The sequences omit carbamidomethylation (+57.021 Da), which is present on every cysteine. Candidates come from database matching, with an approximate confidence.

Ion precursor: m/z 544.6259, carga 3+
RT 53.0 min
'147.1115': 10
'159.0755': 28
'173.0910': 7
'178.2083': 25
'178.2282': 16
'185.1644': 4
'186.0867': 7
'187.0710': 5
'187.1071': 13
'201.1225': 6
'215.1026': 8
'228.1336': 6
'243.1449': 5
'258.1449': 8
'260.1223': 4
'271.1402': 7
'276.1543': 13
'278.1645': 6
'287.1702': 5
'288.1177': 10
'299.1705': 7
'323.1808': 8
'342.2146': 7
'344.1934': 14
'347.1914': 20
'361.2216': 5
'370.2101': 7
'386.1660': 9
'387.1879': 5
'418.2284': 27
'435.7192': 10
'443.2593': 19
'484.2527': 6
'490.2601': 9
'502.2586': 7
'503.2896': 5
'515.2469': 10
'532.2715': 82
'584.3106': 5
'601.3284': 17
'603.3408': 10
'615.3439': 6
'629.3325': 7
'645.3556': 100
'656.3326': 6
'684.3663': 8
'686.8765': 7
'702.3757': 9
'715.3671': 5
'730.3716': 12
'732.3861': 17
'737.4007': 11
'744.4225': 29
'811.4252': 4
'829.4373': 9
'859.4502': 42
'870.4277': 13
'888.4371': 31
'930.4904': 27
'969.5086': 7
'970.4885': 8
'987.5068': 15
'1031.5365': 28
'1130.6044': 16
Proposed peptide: SATK[+114.0429]VTADVINAAEK (very strong, 99%)
Formula: C68H118N20O26
Protein match: D-3-phosphoglycerate dehydrogenase (PHGDH, O43175)
Residues whose order the peaks leave open: S1-A2
Peak annotations: 147.1115: y1, 276.1543: y2, 347.1914: y3, 418.2284: y4, 532.2715: y5, 645.3556: y6, 323.1808: y6²⁺, 744.4225: y7, 859.4502: y8, 930.4904: y9, 1031.5365: y10, 1130.6044: y11, 686.8765: y12²⁺, 737.4007: y13²⁺, 159.0755: b2, 260.1223: b3, 502.2586: b4, 601.3284: b5, 702.3757: b6, 888.4371: b8, 987.5068: b9, 258.1449: y2-H2O, 515.2469: y5-NH3, 484.2527: b4-H2O, 684.3663: b6-H2O, 870.4277: b8-H2O, 435.7192: b8-H2O²⁺, 970.4885: b9-NH3, 173.0910: int(AT), 186.0867: int(NA), 187.0710: int(AD), 187.1071: int(DV-CO), 201.1225: int(VT), 215.1026: int(DV), 228.1336: int(IN), 288.1177: int(TAD), 299.1705: int(INA), 342.2146: int(K[+114.0429]V), 344.1934: int(TK[+114.0429]), 370.2101: int(INAA), 386.1660: int(NAAE), 387.1879: int(VTAD), 443.2593: int(TK[+114.0429]V)

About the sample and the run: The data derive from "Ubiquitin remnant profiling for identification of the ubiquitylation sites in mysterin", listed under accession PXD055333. Derived from Homo sapiens. Sample conditions: strain: HEK293T; material: cells; genotype: mysterin RING finger mutant (H4014N) overexpression; extract: K-ε-GG ubiquitin remnant peptide enrichment. Proteins were proteolysed with trypsin. Precursors were fragmented using HCD; instrument: Orbitrap Fusion Lumos.